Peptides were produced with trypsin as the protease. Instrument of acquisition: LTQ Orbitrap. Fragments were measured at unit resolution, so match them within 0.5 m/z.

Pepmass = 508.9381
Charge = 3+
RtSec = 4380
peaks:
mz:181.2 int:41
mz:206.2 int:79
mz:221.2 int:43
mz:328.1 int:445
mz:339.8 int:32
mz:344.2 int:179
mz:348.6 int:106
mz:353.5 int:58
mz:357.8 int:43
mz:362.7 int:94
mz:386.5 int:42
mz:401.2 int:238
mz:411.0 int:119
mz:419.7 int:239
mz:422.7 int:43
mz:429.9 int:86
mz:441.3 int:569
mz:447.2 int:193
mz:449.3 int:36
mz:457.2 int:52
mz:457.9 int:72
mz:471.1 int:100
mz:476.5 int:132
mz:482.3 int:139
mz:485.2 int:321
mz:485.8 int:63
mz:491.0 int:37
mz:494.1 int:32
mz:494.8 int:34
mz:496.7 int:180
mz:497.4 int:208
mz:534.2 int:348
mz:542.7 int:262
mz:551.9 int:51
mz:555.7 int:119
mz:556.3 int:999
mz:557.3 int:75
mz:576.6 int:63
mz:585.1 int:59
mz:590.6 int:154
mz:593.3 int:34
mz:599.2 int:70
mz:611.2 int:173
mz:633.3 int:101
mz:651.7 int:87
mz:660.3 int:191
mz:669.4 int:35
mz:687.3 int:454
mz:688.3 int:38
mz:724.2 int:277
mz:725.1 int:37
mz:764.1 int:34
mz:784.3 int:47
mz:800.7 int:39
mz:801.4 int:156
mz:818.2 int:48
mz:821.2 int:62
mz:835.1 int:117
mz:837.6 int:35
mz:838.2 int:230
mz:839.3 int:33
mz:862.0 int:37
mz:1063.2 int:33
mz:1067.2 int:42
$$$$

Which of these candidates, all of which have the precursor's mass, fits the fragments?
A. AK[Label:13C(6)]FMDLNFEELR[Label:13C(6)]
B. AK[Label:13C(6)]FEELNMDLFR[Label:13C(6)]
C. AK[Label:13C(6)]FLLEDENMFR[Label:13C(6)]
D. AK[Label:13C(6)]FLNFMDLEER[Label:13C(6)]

Choice B (AK[Label:13C(6)]FEELNMDLFR[Label:13C(6)]). Matched b and y fragment ions: 6 for A, 22 for B, 8 for C and 6 for D.

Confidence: 0.99
Annotation: 556.3: y4, 441.3: y3, 687.3: y5, 328.1: y2, 534.2: b9-H2O^2 or b9-NH3^2, 485.2: b8^2, 542.7: b9^2, 419.7: b7^2, 401.2: y6^2, 838.2: b7, 660.3: y10^2, 344.2: y5^2, 611.2: b5, 801.4: y6, 482.3: b4, 362.7: b6^2, 206.2: b2, 557.3: y4 M+1, 457.9: y7^2, 599.2: b10^2, 784.3: y6-NH3, 221.2: y3^2, 688.3: y5 M+1, 669.4: y5-H2O, 593.3: b5-H2O, 839.3: b7 M+1